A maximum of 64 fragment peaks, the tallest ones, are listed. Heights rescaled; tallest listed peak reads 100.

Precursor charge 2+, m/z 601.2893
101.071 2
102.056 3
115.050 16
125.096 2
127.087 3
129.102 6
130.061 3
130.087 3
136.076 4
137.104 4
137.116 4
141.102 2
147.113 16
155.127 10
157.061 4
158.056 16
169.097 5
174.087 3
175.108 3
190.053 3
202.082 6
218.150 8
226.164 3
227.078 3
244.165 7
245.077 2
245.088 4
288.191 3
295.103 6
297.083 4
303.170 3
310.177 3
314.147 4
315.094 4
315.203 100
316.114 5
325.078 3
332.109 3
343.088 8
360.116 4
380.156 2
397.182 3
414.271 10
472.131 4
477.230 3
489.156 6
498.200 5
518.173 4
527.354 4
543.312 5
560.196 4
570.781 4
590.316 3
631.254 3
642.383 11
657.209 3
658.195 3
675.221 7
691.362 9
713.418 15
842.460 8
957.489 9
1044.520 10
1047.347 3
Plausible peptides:
  (carb)-NSDEADLVPAK (0.99)
Modifications: carbamylation on the N-terminus; Molecular formula: C49H80N14O21; Intensity explained: 66%; Source protein: Chromobox protein homolog 1 (CBX1, P83916); Taxon: Homo sapiens; Measured neutral mass: 1200.564 Da; Order not fixed by the main ion series: none
Fragment ions: imm E 102.056; y(1)-H2O 129.102; a(1) 130.061; y(1)-NH3 130.087; int. PA-CO 141.102; y(1) 147.113; b(1) 158.056; int. PA 169.097; y(2) 218.150; b(2)-H2O 227.078; int. DE 245.077; b(2) 245.088; y(3) 315.203; int. DEA 316.114; int. SDE 332.109; b(3)-NH3 343.088; b(3) 360.116; y(4) 414.271; b(4)-NH3 472.131; b(4) 489.156; y(5) 527.354; b(5) 560.196; y(6) 642.383; b(6)-H2O 657.209; b(6)-NH3 658.195; b(6) 675.221; y(7) 713.418; y(8) 842.460; y(9) 957.489; y(10) 1044.520

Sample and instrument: The sample is from Homo sapiens. Enzymatic digestion was performed using trypsin. Tandem mass spectra were obtained by HCD.